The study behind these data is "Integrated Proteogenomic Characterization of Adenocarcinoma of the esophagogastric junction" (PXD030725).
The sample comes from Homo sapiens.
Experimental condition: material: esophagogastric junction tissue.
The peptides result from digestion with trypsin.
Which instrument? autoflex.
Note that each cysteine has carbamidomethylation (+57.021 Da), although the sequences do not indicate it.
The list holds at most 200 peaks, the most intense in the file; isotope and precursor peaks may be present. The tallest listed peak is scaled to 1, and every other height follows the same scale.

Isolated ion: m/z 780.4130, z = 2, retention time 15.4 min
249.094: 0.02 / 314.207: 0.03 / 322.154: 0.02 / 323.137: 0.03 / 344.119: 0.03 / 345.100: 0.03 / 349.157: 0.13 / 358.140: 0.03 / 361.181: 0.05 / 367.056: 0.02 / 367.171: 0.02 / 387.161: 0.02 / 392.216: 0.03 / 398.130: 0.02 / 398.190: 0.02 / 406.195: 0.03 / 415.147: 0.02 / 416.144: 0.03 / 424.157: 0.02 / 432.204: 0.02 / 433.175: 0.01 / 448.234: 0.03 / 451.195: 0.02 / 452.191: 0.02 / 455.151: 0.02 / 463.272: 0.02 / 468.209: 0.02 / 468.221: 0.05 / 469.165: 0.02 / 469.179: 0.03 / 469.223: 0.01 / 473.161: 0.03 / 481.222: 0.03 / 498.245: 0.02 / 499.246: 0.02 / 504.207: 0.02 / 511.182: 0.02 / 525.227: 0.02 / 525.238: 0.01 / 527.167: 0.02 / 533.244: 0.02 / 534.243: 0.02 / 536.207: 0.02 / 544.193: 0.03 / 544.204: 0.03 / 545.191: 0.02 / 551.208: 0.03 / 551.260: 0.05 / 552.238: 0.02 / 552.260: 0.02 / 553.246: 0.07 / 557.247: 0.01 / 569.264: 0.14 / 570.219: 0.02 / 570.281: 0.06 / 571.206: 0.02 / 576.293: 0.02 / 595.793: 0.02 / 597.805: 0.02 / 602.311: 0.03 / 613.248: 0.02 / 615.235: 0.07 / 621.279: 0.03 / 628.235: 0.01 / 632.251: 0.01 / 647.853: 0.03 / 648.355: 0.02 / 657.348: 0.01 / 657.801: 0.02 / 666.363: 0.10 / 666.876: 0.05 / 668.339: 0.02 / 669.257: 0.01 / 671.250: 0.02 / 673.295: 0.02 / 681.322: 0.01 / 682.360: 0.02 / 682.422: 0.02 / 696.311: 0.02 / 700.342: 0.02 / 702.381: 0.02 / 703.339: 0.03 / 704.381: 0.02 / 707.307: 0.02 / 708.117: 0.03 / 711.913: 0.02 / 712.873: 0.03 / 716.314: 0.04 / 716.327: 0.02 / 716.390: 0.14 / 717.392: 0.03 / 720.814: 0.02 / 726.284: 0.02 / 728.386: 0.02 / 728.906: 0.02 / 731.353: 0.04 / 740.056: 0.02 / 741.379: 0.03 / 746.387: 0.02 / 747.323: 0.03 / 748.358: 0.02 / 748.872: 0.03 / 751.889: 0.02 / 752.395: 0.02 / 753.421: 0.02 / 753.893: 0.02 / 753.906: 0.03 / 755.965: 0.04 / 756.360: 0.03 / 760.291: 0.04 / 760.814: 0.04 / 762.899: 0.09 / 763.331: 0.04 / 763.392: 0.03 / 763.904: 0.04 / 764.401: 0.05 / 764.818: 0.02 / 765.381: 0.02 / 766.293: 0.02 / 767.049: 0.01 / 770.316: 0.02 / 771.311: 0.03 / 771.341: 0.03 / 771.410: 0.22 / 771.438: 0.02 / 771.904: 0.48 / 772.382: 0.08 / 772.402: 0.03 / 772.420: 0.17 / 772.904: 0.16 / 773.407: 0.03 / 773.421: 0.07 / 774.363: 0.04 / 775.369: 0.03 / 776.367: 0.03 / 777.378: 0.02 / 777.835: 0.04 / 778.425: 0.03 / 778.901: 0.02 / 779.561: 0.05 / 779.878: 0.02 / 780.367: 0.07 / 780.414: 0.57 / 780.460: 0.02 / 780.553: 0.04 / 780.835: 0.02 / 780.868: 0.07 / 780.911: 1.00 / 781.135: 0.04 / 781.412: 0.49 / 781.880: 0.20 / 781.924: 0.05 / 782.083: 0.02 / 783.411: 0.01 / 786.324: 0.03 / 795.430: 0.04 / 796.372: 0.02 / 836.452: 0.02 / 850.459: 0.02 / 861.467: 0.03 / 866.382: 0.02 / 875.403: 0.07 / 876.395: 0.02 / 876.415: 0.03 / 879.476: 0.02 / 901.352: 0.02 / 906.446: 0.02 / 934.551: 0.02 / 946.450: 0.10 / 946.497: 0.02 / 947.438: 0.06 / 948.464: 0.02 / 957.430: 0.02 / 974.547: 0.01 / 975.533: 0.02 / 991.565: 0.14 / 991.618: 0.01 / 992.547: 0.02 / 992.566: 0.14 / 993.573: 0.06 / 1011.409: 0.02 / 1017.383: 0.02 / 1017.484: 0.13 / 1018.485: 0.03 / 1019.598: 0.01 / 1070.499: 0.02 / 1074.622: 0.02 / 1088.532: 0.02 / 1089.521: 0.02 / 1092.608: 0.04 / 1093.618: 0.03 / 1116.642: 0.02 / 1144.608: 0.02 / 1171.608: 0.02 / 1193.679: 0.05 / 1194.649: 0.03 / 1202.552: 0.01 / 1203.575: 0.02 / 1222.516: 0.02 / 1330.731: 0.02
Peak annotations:
y3: 361.181
y4: 498.245
y6: 682.360
y7: 795.430
y10: 1092.608
y11: 1193.679
y12: 1330.731
y13++: 716.390
b3: 367.171
b4: 468.221
b5: 569.264
b7: 765.381
b9: 991.565
y4-NH3: 481.222
y7-NH3: 778.425
y10-H2O: 1074.622
y12-NH3++: 657.348
b3-H2O: 349.157
b4-NH3: 451.195
b5-H2O: 551.260
b5-NH3: 552.238
b7-NH3: 748.358
b9-NH3: 974.547
parent-H2O++: 771.410
parent-NH3++: 771.904
parent++: 780.414
b4 13C: 469.223
b5-H2O 13C: 552.260
parent-NH3++ 13C: 772.402
b9 13C: 992.566
b9 13C2: 993.573
y10 13C: 1093.618
Likeliest peptide: QTHTTPVLLAHGER [very high]
Modifications: none
Molecular formula: C67H110N22O21
Calculated mass: 1558.8216 Da
Bonds covered: 10 of 13
Protein match: 26S proteasome non-ATPase regulatory subunit 2 (PSMD2, Q13200)
Protein's organism: Homo sapiens
Measured neutral mass: 1558.811 Da
Peptide ends: one end was not made by the enzyme
Order not shown by the fragments: P6-V7, G12-R14